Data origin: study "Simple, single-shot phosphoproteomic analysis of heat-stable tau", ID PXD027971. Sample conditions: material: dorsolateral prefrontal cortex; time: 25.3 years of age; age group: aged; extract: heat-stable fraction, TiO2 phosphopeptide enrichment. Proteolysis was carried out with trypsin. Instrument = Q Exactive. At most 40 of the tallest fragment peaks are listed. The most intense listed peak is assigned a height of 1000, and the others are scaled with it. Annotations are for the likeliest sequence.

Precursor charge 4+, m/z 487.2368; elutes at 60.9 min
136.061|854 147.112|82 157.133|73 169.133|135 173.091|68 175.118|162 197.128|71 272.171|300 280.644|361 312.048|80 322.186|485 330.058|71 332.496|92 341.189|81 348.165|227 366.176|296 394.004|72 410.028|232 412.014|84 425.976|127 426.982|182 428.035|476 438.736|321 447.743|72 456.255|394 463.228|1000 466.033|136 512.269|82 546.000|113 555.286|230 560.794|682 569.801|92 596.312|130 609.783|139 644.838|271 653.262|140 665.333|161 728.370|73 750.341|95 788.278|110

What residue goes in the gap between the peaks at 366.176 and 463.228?
With a residue mass of 97.053, proline (P) matches the gap of 97.052.

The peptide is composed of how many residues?
17 residues in total.

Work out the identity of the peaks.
{"internal-PV-CO": 169.133, "y1": 175.118, "internal-PV": 197.128, "y2": 272.171, "b5++": 280.644, "y3-H2O": 341.189, "b3-H2O": 348.165, "b3": 366.176, "y4": 456.255, "b4": 463.228, "y9-H3PO4++": 512.269, "y10-H3PO4++": 560.794, "y11-H3PO4++": 596.312, "y10++": 609.783, "y12-H3PO4++": 644.838, "b7": 728.370}

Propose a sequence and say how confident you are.
HIDPPPAPVQDRS(+79.97)PSPR
Reliability: secure

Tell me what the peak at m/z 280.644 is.
It is b5++ at m/z 280.644: the first 5 residues (HIDPP), charge 2+.

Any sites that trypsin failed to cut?
1 skipped, after R12.

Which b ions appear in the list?
b3, b4, b5 and b7.

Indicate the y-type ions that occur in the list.
y1, y2, y4 and y10.